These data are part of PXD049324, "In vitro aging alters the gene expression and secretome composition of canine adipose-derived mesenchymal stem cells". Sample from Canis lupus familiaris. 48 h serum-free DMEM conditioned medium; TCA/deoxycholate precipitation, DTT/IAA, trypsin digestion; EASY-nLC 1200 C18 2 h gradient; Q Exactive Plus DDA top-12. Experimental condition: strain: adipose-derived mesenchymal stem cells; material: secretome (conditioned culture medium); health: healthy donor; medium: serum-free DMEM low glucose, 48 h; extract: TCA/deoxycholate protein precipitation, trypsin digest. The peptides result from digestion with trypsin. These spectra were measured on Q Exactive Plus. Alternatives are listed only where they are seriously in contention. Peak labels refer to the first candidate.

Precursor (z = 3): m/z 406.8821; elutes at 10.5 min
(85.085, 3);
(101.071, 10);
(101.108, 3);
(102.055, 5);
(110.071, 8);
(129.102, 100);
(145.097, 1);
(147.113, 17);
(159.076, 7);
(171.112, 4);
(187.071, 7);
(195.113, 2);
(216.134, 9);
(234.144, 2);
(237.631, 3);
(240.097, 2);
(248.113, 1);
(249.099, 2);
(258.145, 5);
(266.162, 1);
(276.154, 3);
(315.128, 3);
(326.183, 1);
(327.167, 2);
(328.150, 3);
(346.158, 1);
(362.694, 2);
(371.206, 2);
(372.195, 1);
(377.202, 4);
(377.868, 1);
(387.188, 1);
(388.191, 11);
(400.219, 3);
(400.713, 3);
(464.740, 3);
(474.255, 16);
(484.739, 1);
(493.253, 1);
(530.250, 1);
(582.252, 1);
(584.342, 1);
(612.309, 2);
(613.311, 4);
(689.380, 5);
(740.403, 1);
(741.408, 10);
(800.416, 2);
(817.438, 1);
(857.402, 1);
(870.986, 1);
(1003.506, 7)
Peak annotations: 147.113 = y1, 276.154 = y2, 377.202 = y3, 474.255 = y4, 237.631 = y4(2+), 689.380 = y6, 817.438 = y7, 1003.506 = y9, 377.868 = y10(3+), 216.134 = b2, 530.250 = b5, 129.102 = y1-H2O, 258.145 = y2-H2O, 584.342 = y5-H2O, 800.416 = y7-NH3, 400.219 = y7-H2O(2+), 400.713 = y7-NH3(2+), 464.740 = y8-H2O(2+), 493.253 = y9-H2O(2+), 315.128 = GEQ internal, 328.150 = PTE internal, 101.071 = imm(Q), 101.108 = imm(K), 102.055 = imm(E)
Candidate: SKGEQSKPTEK
Estimated probability: 99%
Next best: n/a
Elemental formula: C50H87N15O20
Theoretical neutral mass: 1217.6252 Da
Error: -0.6 ppm
Matched intensity: 71%
Bonds covered: 8 of 10
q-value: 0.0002
Precursor neutral mass: 1217.624 Da
Stretches of unproven order: G3-E4, S6-K7